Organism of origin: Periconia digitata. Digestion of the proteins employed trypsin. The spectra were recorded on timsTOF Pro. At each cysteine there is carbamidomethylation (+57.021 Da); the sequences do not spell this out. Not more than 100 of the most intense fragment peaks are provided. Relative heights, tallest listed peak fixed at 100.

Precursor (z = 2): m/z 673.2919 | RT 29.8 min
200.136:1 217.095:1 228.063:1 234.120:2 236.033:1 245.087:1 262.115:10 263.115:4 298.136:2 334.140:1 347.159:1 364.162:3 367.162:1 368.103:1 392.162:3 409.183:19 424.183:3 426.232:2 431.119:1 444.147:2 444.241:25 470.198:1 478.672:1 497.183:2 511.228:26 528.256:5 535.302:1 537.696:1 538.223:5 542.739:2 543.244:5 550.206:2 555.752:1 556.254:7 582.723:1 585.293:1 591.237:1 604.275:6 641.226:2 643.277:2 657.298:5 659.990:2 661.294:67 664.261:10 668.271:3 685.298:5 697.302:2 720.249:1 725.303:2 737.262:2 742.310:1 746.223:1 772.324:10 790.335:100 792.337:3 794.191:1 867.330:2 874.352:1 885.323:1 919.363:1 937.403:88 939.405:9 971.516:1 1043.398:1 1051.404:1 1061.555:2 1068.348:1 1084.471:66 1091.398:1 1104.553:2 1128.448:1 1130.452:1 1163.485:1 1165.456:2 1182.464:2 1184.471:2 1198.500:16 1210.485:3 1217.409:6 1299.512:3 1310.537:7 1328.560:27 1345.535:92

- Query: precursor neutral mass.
  Evaluating 2 × (m/z − 1.00728) gives 1344.569 Da.

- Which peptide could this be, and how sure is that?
  1. FNFFEGCPEAK [99%]

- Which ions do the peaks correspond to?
  444.241: y4+ | 604.275: y5+ | 661.294: y6+ | 790.335: y7+ | 937.403: y8+ | 1084.471: y9+ | 542.739: y9++ | 1198.500: y10+ | 262.115: b2+ | 409.183: b3+ | 556.254: b4+ | 685.298: b5+ | 742.310: b6+ | 1128.448: b9+ | 426.232: y4-H2O+ | 643.277: y6-H2O+ | 772.324: y7-H2O+ | 591.237: y10-NH3++ | 245.087: b2-NH3+ | 392.162: b3-NH3+ | 668.271: b5-NH3+ | 725.303: b6-NH3+ | 885.323: b7-NH3+ | 1182.464: b10-NH3+ | 234.120: a2+ | 528.256: a4+ | 657.298: a5+ | 298.136: internal PEA | 334.140: internal FEG | 424.183: internal FFE | 538.223: internal NFFE